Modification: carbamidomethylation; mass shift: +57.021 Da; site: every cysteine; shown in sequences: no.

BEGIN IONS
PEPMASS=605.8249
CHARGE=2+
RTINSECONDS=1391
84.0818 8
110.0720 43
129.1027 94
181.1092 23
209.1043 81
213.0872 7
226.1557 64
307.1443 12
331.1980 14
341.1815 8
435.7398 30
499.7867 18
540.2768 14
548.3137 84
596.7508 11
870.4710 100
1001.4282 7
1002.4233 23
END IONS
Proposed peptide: DPKPADAGKPSK - 90%
Mass error: -0.1 ppm | Intensity explained: 69% | Bonds covered: 4 of 11 | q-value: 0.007 | Organism: Pseudomonas putida | Neutral mass: 1209.635 Da | Order taken from the database: P4-K9, P10-K12
Fragment ions: y3 (331.1980) | y9 (870.4710) | y9^2 (435.7398) | y10^2 (499.7867) | y11^2 (548.3137) | b2 (213.0872) | b3 (341.1815) | y1-H2O (129.1027) | internal-PK (226.1557) | internal-PADAGK (540.2768) | immonium K-NH3 (84.0818)

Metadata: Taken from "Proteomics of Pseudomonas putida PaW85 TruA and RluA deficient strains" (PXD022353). The sample analysed here came from Pseudomonas putida KT2440. Recorded for this sample: strain: PaW85 (KT2440 isogenic); material: whole cells; genotype: wild type; medium: M9 glucose + casamino acids; time: mid-log phase. Protease: trypsin. The spectra were recorded on LTQ Orbitrap XL.